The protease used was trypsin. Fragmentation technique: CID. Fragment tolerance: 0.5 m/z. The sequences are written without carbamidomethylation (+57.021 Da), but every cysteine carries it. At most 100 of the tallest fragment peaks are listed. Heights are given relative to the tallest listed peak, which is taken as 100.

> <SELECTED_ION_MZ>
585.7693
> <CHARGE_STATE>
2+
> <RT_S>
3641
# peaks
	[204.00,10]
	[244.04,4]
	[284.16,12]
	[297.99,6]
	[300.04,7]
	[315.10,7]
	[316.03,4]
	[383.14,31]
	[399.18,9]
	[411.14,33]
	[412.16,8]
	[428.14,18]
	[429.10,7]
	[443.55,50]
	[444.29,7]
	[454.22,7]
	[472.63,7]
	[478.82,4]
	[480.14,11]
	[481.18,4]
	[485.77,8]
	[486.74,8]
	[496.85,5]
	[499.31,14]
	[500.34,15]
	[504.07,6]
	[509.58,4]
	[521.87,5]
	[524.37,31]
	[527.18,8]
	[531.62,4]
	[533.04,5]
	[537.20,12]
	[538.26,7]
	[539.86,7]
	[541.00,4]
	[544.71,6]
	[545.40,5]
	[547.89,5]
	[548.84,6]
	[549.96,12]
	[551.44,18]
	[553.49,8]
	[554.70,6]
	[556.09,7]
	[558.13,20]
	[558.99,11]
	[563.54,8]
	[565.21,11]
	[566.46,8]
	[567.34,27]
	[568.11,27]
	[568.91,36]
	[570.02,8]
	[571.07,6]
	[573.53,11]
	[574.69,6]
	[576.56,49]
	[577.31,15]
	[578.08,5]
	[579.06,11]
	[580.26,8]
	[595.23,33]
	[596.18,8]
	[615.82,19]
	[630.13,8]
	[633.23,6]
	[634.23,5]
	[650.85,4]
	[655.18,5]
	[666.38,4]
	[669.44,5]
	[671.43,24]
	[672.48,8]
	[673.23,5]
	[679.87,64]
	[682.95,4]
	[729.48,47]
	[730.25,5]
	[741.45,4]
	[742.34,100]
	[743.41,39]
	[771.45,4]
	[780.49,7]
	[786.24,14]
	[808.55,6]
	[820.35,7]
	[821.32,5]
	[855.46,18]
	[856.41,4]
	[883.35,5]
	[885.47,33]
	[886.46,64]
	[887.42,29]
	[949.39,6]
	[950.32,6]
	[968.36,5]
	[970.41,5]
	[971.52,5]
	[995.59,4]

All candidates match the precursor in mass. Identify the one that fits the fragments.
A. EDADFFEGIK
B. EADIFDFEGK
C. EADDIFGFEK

The answer is B. b and y ions matched: 4 for A, 12 for B and 7 for C.

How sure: 99%
Identified fragments: 204.00 y2, 480.14 y4, 595.23 y5, 742.34 y6, 855.46 y7, 428.14 y7++, 970.41 y8, 411.14 b4-H2O, 558.13 b5-H2O, 673.23 b6-H2O, 820.35 b7-H2O, 949.39 b8-H2O, 576.56 parent-H2O++, 412.16 b4-H2O M+1, 481.18 y4 M+1, 596.18 y5 M+1, 743.41 y6 M+1, 821.32 b7-H2O M+1, 856.41 y7 M+1